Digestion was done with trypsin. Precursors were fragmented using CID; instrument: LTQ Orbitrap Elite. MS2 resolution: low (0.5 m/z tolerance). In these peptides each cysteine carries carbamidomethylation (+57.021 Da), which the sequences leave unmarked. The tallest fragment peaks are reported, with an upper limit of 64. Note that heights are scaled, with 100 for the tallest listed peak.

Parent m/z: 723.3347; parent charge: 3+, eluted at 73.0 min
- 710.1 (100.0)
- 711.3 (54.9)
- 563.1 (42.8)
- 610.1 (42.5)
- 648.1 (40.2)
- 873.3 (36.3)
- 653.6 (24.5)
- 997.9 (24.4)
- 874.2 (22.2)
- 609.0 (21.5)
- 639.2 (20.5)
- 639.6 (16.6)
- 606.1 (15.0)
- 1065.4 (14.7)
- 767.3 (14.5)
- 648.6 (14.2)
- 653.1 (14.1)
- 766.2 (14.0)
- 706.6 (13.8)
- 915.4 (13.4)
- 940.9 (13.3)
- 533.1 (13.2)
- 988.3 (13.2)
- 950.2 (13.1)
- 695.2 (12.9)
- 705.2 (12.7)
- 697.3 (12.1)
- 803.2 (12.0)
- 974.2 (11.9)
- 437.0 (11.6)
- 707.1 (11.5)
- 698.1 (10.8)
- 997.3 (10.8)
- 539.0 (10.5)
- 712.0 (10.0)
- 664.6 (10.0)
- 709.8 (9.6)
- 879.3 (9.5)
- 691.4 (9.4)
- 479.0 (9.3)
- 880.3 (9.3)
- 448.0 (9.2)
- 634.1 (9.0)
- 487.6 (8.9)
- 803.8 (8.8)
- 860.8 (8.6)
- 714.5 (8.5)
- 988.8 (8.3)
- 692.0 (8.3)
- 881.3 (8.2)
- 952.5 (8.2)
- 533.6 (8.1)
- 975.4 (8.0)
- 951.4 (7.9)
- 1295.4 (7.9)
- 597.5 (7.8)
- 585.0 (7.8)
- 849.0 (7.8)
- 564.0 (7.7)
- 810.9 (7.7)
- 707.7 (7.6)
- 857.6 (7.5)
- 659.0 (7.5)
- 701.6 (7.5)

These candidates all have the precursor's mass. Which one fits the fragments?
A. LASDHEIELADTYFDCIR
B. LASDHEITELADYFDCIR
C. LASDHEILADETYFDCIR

Option C: LASDHEILADETYFDCIR.

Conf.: confident
Assignments: 448.0 -> y3 | 563.1 -> y4 | 710.1 -> y5 | 873.3 -> y6 | 974.2 -> y7 | 487.6 -> y7²⁺ | 610.1 -> y9²⁺ | 701.6 -> y11²⁺ | 653.1 -> b6 | 766.2 -> b7 | 879.3 -> b8 | 1065.4 -> b10 | 533.1 -> b10²⁺ | 597.5 -> b11²⁺ | 1295.4 -> b12 | 648.1 -> b12²⁺ | 803.2 -> b14²⁺ | 860.8 -> b15²⁺ | 940.9 -> b16²⁺ | 997.3 -> b17²⁺ | 639.2 -> b12-H2O²⁺ | 988.3 -> b17-H2O²⁺ | 564.0 -> y4+i | 874.2 -> y6+i | 975.4 -> y7+i